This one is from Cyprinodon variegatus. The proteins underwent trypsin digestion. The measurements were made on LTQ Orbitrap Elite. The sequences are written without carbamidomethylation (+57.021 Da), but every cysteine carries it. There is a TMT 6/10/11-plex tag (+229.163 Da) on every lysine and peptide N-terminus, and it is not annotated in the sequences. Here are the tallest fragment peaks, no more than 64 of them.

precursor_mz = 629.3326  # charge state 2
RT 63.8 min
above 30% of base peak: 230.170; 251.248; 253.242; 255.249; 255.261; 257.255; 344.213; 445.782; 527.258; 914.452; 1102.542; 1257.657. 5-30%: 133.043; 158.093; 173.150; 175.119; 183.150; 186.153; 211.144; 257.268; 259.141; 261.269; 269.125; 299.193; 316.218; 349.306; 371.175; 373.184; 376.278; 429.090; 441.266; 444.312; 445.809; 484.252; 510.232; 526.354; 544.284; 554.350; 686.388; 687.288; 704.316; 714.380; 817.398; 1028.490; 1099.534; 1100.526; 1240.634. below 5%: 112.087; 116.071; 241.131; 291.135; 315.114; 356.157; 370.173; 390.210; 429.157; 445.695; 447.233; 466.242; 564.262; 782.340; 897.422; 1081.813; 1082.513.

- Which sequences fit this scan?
  NPLCPGNTR (prob. 99%)

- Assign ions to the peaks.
  m/z 230.170: tag ion
m/z 914.452: y8
m/z 344.213: b1
m/z 1257.657: precursor
m/z 527.258: y5-NH3
m/z 316.218: a1
m/z 544.284: y5
m/z 554.350: b3
m/z 714.380: b4
m/z 175.119: y1
m/z 371.175: int. PLC
m/z 704.316: y6
m/z 269.125: int. PGN
m/z 133.043: C(cam) immonium
m/z 441.266: b2
m/z 686.388: a4
m/z 526.354: a3
m/z 687.288: y6-NH3
m/z 817.398: y7
m/z 373.184: y3-NH3
m/z 259.141: y2-NH3
m/z 158.093: y1-NH3
m/z 370.173: int. PGNT
m/z 429.157: int. CPGN
m/z 897.422: y8-NH3
m/z 315.114: int. CPG
m/z 112.087: R-NH3 immonium
m/z 447.233: y4
m/z 390.210: y3

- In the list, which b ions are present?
  b1, b2, b3 and b4.

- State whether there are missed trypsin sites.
  There are none.